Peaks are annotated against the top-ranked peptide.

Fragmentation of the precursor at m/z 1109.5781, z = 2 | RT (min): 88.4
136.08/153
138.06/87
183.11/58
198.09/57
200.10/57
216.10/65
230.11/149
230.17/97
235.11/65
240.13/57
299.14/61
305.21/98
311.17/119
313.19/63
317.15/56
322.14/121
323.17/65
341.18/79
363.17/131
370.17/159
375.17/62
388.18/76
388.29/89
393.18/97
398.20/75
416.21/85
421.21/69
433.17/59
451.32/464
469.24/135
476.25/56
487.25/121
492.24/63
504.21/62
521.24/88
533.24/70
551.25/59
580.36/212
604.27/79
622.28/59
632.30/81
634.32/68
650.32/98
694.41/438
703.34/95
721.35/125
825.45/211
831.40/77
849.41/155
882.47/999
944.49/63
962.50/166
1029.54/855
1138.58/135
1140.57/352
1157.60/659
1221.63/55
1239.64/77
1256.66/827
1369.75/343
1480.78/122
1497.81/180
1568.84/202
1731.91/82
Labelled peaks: 451.32 y1 | 580.36 y2 | 694.41 y3 | 825.45 y4 | 882.47 y5 | 1029.54 y6 | 1157.60 y7 | 1256.66 y8 | 1369.75 y9 | 1497.81 y10 | 1568.84 y11 | 1731.91 y12 | 416.21 b4 | 487.25 b5 | 650.32 b6 | 721.35 b7 | 849.41 b8 | 962.50 b9 | 1140.57 y7-17 | 1239.64 y8-17 | 1480.78 y10-17 | 183.11 b2-18 | 311.17 b3-18 | 398.20 b4-18 | 469.24 b5-18 | 632.30 b6-18 | 703.34 b7-18 | 831.40 b8-18 | 944.49 b9-18 | 198.09 internal QS-18 | 200.10 internal AQ | 216.10 internal QS | 230.11 internal TQ | 235.11 internal AY | 299.14 internal TQS-18 | 313.19 internal AQI | 317.15 internal TQS | 322.14 internal SAY | 363.17 internal YAQ | 388.18 internal TQSA | 393.18 internal SAYA | 476.25 internal YAQI | 136.08 Imm-Y | 305.21 tag ion
Top hit: VTQSAYAQIVQFGMNEK[TMTpro] [very strong, 99%]
PTMs: a TMTpro tag on K17
Elemental formula: C92[13C]7H157N23[15N]2O30S
Calculated monoisotopic mass: 2217.1424 Da
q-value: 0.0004
Precursor neutral mass: 2217.142 Da

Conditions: The sample was taken from Rattus norvegicus. Conditions of this sample: material: hippocampus; time: young adult (8 weeks old at start); tmt mix: ethanol gavage and water gavage rats; fraction: 3. Enzyme used for proteolysis: trypsin. The measurements were made on Q Exactive HF.